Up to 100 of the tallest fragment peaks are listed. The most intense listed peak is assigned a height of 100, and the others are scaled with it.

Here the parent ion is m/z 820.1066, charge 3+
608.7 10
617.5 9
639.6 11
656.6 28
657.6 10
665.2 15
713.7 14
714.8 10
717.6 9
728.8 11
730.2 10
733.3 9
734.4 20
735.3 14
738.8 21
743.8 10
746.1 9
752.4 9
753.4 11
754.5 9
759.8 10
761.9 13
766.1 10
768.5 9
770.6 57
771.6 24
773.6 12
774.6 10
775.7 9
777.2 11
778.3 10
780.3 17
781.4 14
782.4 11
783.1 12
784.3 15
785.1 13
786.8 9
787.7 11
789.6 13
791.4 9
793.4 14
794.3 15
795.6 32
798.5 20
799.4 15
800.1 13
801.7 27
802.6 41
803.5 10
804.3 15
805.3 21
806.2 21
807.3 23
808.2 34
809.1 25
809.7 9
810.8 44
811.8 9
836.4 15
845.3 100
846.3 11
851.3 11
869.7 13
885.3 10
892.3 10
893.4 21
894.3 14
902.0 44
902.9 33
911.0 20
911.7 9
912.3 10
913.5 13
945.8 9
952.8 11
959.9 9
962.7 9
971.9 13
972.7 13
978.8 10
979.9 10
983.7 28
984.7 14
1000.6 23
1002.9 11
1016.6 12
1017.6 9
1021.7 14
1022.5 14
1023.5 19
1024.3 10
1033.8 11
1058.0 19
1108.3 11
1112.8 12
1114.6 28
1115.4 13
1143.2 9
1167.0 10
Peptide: RQPEQPPLSLSLENVNPVDLGR (strong)
Modifications: none
Monoisotopic mass: 2457.2976 Da
Mass error: +0.2 ppm
Explained intensity: 25%
Backbone bonds with an ion: 6 of 21
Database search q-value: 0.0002
Order not fixed by the main ion series: R1-S9, L10-L12, P17-R22
Assigned peaks:
845.3: b15++
770.6: y7
902.0: b16++
795.6: b14++
656.6: y6
983.7: y9
771.6: y7 isotope
738.8: b13++
713.7: y13++
984.7: y9 isotope
869.7: y8
1112.8: y10
657.6: y6 isotope

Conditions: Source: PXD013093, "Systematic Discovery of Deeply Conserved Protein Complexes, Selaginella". The specimen is from Selaginella moellendorffii. Experimental condition: run type: fraction series; material: green tissue; extract: native protein extract, size exclusion chromatography; fraction: SEC fraction 20. Enzyme: trypsin. MS instrument: Orbitrap Fusion Lumos. Fragment m/z values are accurate only to about 0.5.